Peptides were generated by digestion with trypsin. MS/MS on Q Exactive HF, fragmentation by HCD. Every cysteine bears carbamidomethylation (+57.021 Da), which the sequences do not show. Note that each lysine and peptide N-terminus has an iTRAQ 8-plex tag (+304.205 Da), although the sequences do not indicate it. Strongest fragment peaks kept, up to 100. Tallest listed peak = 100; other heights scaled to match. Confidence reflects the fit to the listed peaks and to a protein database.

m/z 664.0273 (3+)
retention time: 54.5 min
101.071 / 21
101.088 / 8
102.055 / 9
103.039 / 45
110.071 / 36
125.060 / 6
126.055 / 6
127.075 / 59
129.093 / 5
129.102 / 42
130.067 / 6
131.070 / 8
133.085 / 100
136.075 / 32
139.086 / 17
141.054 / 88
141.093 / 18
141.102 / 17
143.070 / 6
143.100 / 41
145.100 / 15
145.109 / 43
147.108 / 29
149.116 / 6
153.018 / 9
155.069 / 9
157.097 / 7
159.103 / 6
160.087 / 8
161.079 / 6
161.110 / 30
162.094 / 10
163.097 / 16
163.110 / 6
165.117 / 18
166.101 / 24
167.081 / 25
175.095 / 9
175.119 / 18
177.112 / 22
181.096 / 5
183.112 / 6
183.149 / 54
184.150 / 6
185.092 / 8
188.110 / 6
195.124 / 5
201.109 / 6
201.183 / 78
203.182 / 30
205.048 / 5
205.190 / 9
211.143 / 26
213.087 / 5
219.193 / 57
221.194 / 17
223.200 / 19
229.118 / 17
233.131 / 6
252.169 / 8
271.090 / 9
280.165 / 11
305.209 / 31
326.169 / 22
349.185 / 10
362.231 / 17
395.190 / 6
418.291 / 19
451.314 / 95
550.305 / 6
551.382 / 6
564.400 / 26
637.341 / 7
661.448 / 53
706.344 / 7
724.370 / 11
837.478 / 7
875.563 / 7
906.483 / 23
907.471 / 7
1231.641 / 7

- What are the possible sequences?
  GSTSSLS(+79.97)PLDPLK (highly likely); or GSTSS(+79.97)LSPLDPLK (less likely)
Localization is not certain.

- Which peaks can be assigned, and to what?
  305.21 tag ion
362.23 b1
451.31 y1
550.31 b3
564.40 y2
637.34 b4
661.45 y3
724.37 b5
906.48 b7-H3PO4
1231.64 b10-H3PO4

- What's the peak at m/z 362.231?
  Peak at m/z 362.231, assigned b1: the first residue (G), charge 1+.

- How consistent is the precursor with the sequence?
  That is an error of -2.2 ppm, since the calculated m/z is 664.0288.